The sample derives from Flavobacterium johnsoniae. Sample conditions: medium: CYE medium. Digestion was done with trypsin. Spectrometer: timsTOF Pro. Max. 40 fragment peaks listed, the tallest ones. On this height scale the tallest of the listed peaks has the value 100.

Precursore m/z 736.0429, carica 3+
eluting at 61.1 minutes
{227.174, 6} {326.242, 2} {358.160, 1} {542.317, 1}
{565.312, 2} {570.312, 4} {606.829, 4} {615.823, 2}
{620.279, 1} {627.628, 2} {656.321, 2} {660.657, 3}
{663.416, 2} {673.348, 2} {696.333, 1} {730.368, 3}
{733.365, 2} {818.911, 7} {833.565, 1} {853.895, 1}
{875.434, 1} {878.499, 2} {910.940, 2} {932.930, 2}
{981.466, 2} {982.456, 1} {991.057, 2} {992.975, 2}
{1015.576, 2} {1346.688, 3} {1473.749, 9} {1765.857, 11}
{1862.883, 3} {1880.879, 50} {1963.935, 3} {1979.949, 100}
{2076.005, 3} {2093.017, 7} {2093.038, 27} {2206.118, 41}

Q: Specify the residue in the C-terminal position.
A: Arginine (R).

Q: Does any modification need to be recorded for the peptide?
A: Nope.

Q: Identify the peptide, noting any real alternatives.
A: ILVDEYQDTNHSQYLIVR
Confidence: 0.99
Next best: none in contention

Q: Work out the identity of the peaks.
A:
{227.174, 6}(b2) {326.242, 2}(b3) {358.160, 1}(?) {542.317, 1}(a5)
{565.312, 2}(y9++) {570.312, 4}(b5) {606.829, 4}(y10-H2O++) {615.823, 2}(y10++)
{620.279, 1}(?) {627.628, 2}(y15+++) {656.321, 2}(?) {660.657, 3}(y16+++)
{663.416, 2}(y5) {673.348, 2}(y11++) {696.333, 1}(?) {730.368, 3}(prec-NH3+++)
{733.365, 2}(b6) {818.911, 7}(y13++) {833.565, 1}(?) {853.895, 1}(b14++)
{875.434, 1}(?) {878.499, 2}(y7) {910.940, 2}(?) {932.930, 2}(?)
{981.466, 2}(y16-H2O++) {982.456, 1}(?) {991.057, 2}(?) {992.975, 2}(?)
{1015.576, 2}(y8) {1346.688, 3}(?) {1473.749, 9}(y12) {1765.857, 11}(y14)
{1862.883, 3}(y15-H2O) {1880.879, 50}(y15) {1963.935, 3}(?) {1979.949, 100}(y16)
{2076.005, 3}(y17-NH3) {2093.017, 7}(?) {2093.038, 27}(y17) {2206.118, 41}(prec)